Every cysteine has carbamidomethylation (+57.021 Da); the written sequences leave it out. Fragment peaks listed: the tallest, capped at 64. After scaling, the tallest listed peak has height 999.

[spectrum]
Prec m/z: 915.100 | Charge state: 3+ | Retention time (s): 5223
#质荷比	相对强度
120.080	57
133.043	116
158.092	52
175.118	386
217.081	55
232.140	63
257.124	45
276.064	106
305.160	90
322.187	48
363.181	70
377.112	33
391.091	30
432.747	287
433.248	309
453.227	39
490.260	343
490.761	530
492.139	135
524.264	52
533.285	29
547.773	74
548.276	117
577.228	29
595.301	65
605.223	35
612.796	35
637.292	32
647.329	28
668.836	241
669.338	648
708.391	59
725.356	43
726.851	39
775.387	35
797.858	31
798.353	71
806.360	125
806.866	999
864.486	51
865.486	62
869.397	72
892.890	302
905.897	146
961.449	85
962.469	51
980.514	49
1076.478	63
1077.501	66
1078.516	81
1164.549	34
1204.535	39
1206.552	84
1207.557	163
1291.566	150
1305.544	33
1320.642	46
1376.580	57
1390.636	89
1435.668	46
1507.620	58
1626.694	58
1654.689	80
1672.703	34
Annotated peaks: 175.118: y1 +R, 232.140: y2 +G, 363.181: y3 +M, 533.285: y5 +GL, 647.329: y6 +N, 775.387: y7 +Q, 961.449: y9 +GE, 1076.478: y10 +D, 1204.535: y11 +Q, 1291.566: y12 +S, 1390.636: y13 +V, 257.124: b2 +QQ, 725.356: b7, 158.092: y1-NH3, 637.292: b6-NH3, 133.043: C(cam) immonium
Potential peptides:
1. QQPTQAAVCAANIVSQDGEQNGLMGR | almost certain, 99%
Mods: only the fixed ones
Explained intensity: 17%
Bonds covered: 13 of 25
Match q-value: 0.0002
Protein match: F-actin-uncapping protein LRRC16A (CARMIL1, Q5VZK9)
Protein positions: 996-1021
Neutral mass: 2742.278 Da
Order taken from the database: P3-A7, V8-I13, G18-E19, G22-L23
Looks chimeric with: TDCDIEDDRLAAMFR (2+, m/z 914.40): 217.081: b2, 322.187: y2, 377.112: b3, 453.227: y3, 492.139: b4, 524.264: y4, 595.301: y5, 605.223: b5, 864.486: y7

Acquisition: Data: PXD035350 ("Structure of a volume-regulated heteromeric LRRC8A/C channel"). The study's record names Homo sapiens and Mus musculus. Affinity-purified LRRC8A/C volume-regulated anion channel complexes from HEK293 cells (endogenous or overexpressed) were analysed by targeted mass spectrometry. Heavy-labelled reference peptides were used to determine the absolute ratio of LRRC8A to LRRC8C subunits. The digestion used trypsin. The mass spectrometer was Orbitrap Exploris 480.